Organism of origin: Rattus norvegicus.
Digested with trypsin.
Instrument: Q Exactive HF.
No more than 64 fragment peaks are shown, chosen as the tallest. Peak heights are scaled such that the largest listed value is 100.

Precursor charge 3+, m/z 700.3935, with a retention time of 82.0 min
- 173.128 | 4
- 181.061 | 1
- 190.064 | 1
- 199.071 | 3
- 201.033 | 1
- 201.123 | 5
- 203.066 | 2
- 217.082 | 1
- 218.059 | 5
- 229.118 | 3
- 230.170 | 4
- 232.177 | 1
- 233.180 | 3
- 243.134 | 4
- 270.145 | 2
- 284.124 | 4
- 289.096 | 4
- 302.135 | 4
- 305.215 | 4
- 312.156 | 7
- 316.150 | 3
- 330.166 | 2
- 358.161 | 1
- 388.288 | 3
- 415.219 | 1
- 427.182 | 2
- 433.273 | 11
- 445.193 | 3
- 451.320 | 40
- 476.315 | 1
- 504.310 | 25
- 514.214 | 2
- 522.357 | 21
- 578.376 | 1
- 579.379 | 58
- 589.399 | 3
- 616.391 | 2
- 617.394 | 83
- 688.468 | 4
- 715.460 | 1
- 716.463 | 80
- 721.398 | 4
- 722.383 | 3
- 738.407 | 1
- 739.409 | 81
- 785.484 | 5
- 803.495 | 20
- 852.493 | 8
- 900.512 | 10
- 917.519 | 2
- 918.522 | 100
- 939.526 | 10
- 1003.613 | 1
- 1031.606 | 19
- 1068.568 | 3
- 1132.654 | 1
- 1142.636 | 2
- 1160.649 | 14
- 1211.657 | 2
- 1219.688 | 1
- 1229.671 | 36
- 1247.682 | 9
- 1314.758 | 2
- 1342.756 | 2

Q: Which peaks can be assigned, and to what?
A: int. SI-CO (173.128); int. C[Carbamidomethyl]G-CO (190.064); int. ES-H2O (199.071); int. SI (201.123); int. SD (203.066); int. ES (217.082); int. C[Carbamidomethyl]G (218.059); int. DL (229.118); int. LE (243.134); int. VSD-H2O (284.124); int. C[Carbamidomethyl]GA (289.096); int. VSD (302.135); tag ion (305.215); int. LES-H2O (312.156); int. SDL (316.150); int. LES (330.166); int. DLE (358.161); int. LVSD (415.219); b(1) (433.273); int. SDLE (445.193); y(1) (451.320); a(2) (476.315); b(2) (504.310); y(2) (522.357); y(3) (579.379); a(3) (589.399); b(3) (617.394); a(4) (688.468); b(4) (716.463); y(4)-H2O (721.398); y(4)-NH3 (722.383); y(4) (739.409); b(5)-H2O (785.484); b(5) (803.495); y(5) (852.493); b(6)-H2O (900.512); b(6) (918.522); y(6) (939.526); a(7) (1003.613); b(7) (1031.606); y(7) (1068.568); a(8) (1132.654); b(8)-H2O (1142.636); b(8) (1160.649); a(9) (1219.688); b(9)-H2O (1229.671); b(9) (1247.682); b(10)-H2O (1342.756)

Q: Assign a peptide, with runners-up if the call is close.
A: [TMTpro]-QALVSDLESIC[Carbamidomethyl]GAK[TMTpro], 0.99